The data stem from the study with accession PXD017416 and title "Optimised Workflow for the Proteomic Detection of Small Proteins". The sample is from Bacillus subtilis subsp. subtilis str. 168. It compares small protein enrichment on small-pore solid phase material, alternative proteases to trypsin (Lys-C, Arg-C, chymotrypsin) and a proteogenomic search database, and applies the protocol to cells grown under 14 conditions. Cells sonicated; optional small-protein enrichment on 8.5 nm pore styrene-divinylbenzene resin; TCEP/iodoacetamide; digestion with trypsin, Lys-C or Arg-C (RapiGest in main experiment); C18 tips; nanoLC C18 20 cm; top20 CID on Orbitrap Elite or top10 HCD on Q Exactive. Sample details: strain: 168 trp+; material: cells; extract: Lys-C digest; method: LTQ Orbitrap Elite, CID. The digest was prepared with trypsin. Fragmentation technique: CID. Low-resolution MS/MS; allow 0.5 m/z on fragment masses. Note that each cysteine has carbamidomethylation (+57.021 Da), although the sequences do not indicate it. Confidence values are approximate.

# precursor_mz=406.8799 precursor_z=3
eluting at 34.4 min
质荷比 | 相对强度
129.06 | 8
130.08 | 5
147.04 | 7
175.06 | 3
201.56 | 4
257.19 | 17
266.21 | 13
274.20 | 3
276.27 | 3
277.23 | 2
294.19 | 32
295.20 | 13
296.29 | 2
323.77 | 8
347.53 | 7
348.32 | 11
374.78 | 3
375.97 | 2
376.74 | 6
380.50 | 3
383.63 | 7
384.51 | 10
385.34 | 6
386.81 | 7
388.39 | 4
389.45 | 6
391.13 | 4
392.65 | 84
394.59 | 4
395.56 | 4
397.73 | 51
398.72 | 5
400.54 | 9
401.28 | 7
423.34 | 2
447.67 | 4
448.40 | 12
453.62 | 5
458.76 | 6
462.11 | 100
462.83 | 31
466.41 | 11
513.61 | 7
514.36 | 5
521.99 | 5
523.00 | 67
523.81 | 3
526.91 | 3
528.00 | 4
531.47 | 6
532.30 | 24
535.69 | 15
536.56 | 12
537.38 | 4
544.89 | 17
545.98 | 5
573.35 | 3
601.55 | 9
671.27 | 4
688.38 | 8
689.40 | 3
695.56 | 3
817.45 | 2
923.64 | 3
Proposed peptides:
1. (carb)-MIREDEVRK | 90%
Modifications: carbamylation on the N-terminus; Chemical formula: C49H87N17O17S; Theoretical neutral mass: 1217.6187 Da; Share of listed intensity explained: 22%; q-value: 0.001; Protein's organism: Bacillus subtilis; Precursor neutral mass: 1217.618 Da; Residues the ladder does not order: R8-K9
Peak identities:
531.47	y4
266.21	y4++
323.77	y5++
388.39	y6++
466.41	y7++
523.00	y8++
175.06	b1
573.35	b4
688.38	b5
817.45	b6
458.76	b7++
129.06	y1-H2O
257.19	y4-H2O++
689.40	b5 M+1